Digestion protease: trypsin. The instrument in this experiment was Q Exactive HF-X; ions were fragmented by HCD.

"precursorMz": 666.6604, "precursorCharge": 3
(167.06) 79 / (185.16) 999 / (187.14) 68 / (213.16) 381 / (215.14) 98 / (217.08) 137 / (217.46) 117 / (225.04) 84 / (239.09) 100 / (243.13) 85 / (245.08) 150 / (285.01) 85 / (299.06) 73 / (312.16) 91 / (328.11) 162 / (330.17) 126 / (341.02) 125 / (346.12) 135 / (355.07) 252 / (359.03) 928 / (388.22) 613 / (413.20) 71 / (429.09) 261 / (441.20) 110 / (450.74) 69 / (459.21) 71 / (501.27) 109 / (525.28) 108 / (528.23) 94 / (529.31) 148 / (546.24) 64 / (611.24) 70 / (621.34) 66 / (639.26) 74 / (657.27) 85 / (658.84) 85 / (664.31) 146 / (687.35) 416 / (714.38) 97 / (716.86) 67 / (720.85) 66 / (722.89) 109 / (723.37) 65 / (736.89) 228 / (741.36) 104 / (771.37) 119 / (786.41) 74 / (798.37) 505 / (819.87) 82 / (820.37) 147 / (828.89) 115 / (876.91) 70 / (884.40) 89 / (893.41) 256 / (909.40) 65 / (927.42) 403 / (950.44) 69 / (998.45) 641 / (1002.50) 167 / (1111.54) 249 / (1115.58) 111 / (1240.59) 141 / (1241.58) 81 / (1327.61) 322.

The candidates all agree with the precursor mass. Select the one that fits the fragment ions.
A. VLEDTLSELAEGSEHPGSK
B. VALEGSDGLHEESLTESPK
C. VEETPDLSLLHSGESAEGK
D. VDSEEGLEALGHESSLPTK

A, peptide VLEDTLSELAEGSEHPGSK.

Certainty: confident, 99%
Annotated peaks:
m/z 388.22: y4
m/z 525.28: y5
m/z 741.36: y7
m/z 798.37: y8
m/z 927.42: y9
m/z 998.45: y10
m/z 1111.54: y11
m/z 1240.59: y12
m/z 1327.61: y13
m/z 664.31: y13²⁺
m/z 720.85: y14²⁺
m/z 771.37: y15²⁺
m/z 828.89: y16²⁺
m/z 893.41: y17²⁺
m/z 213.16: b2
m/z 909.40: y9-H2O
m/z 820.37: y16-NH3²⁺
m/z 884.40: y17-H2O²⁺
m/z 185.16: a2
m/z 187.14: internal TL-CO
m/z 215.14: internal TL
m/z 217.08: internal DT
m/z 243.13: internal LE
m/z 245.08: internal ED
m/z 312.16: internal DTL-H2O
m/z 328.11: internal EDT-H2O
m/z 330.17: internal DTL
m/z 346.12: internal EDT
m/z 459.21: internal LEDT
Probably mixed in: IRHVDAHATLSDGVVVQVM(ox)GLLSNSGQPERK (5+), giving y4 529.31, b5 621.34, y9 1002.50, y10 1115.58